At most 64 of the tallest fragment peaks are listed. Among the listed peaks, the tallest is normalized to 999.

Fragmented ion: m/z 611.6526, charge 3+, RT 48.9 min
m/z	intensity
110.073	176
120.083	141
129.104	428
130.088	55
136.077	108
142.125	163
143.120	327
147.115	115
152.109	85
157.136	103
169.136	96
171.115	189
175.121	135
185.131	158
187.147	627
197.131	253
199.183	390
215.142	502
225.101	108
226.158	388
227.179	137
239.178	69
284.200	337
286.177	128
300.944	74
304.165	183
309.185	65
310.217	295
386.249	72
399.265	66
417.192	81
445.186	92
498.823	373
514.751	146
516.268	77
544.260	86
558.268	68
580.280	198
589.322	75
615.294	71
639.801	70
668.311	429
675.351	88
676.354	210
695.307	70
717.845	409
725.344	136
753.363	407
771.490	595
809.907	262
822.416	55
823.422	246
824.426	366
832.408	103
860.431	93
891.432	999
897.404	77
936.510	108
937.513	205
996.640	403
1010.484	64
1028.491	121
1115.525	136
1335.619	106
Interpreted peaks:
175.121 y1+ +R
304.165 y2+ +E
580.280 y4+ +FE
695.307 y5+ +D
891.432 y7+ +PV
1028.491 y8+ +H
514.751 y8++
1115.525 y9+ +S
558.268 y9++
639.801 y10++ +Y
1335.619 y11+ +G
668.311 y11++
717.845 y12++ +V
753.363 y13++ +A
809.907 y14++ +L
860.431 y15++ +T
215.142 b2+ +LT
399.265 b4+ +LA
1010.484 y8-H2O+
197.131 b2-H2O+
310.217 b3-H2O+
187.147 a2+
143.120 internal AV-CO
157.136 internal LA-CO
171.115 internal AV
185.131 internal LA
225.101 internal SH
284.200 internal LAV
445.186 internal GYSH
110.073 immonium H
120.083 immonium F
136.077 immonium Y
Candidates, best first:
1) LTLAVGYSHPVDFEER, probability 99%
Chemical formula: C83H125N21O26; Calculated monoisotopic mass: 1831.9105 Da; Precursor error: +13.9 ppm; Cleavages seen: 13 of 15; Neutral mass: 1831.936 Da; Residues the ladder does not order: P10-V11, F13-E14

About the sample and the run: The proteins underwent trypsin digestion. Mass spectrometer Q Exactive HF-X, fragmentation HCD.